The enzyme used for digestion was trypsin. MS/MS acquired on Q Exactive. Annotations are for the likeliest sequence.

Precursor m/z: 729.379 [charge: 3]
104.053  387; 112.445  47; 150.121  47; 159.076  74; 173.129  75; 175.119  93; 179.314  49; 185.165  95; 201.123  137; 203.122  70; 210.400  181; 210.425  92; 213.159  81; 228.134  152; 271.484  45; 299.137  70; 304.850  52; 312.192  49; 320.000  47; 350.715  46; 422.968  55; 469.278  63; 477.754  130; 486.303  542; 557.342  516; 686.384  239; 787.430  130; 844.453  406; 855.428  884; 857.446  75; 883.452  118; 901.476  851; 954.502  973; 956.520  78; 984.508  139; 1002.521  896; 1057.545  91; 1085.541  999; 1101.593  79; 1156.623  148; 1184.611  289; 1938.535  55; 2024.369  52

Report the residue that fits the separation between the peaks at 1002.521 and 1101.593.
The match is valine (V): gap 99.072, residue mass 99.068.

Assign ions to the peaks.
1085.541	b10
954.502	b9
1002.521	y10
855.428	b8
901.476	y9
486.303	y4
557.342	y5
844.453	y8
104.053	Imm-M
1184.611	b11
686.384	y6
984.508	y10-H2O
201.123	int(VT)
477.754	b9^2
787.430	y7
185.165	a2
175.119	y1
1057.545	a10
213.159	b2
1101.593	y11
173.129	int(VT-CO)
159.076	int(TG)
469.278	y4-NH3
312.192	int(PLT)

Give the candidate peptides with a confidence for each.
1) VIQRGDADVMVTGGTEAPLTR (prob. 99%)

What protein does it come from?
3-oxoacyl-[acyl-carrier-protein] synthase 2 (fabF, O34340), residues 177 to 197.

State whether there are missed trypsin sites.
1 (after R4).